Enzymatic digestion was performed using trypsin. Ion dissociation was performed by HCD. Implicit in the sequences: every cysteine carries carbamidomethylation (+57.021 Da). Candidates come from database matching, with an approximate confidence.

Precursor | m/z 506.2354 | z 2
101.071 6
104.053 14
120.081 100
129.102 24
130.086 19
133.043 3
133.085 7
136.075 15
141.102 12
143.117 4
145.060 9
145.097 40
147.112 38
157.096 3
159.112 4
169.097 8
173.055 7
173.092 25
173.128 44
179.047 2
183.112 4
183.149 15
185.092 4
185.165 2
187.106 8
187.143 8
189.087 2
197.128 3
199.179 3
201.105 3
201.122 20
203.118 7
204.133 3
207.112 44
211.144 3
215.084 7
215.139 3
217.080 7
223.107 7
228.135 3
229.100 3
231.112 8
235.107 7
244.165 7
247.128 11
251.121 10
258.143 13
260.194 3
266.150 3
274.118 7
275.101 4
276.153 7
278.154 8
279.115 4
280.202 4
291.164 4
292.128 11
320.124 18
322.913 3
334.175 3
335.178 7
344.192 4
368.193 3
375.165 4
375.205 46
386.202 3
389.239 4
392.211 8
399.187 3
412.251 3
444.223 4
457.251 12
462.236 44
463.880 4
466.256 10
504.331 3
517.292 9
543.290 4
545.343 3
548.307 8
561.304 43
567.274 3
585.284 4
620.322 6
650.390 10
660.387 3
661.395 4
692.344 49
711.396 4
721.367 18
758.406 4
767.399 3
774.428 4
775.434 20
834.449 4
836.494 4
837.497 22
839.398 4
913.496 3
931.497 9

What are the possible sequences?
1) N[Deamidated]GFMVSPMK (high)

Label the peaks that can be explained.
imm. M: 104.053
imm. F: 120.081
y1-H2O: 129.102
y1-NH3: 130.086
a2: 145.060
y1: 147.112
b2: 173.055
y4-NH3^2: 223.107
y2: 278.154
a3: 292.128
b3: 320.124
y3: 375.205
y4-H2O: 444.223
y4: 462.236
y5-H2O: 543.290
y5: 561.304
y6: 692.344

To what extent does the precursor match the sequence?
The mass error is -0.3 ppm, as the calculated m/z is 506.2355.

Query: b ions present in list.
b2 and b3.